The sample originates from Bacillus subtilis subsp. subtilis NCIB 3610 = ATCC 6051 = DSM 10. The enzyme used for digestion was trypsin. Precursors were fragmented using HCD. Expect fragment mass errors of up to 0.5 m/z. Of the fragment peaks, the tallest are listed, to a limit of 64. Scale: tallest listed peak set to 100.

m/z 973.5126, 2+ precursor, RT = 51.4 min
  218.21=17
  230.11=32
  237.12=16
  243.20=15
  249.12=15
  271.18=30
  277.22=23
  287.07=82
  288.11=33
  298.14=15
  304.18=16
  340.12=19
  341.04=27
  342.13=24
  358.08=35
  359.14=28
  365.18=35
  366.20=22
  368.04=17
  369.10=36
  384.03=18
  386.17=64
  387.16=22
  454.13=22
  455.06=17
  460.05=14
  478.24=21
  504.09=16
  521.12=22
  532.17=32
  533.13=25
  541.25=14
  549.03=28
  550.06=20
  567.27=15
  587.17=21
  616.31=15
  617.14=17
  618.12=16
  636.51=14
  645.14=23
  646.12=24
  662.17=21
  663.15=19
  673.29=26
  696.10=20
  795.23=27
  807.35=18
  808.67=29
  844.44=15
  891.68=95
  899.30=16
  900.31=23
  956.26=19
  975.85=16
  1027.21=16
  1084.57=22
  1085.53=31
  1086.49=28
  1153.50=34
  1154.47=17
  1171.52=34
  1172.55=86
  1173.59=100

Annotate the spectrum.
218.21 [y2]; 230.11 [b2]; 287.07 [b3]; 365.18 [y3]; 368.04 [b4-H2O]; 369.10 [b4-NH3]; 386.17 [b4]; 387.16 [b4 13C]; 478.24 [y4]; 521.12 [a5]; 532.17 [b5-NH3]; 662.17 [b6]; 844.44 [b8-H2O]; 1084.57 [y12]; 1171.52 [y13]

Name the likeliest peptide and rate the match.
DNGVYLISGGAGGLGHIFAK [very high]

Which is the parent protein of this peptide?
Polyketide synthase PksN (pksN, O31782), residues 2177 to 2196.

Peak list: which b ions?
b2, b3, b4 and b6.

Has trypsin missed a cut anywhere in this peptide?
No.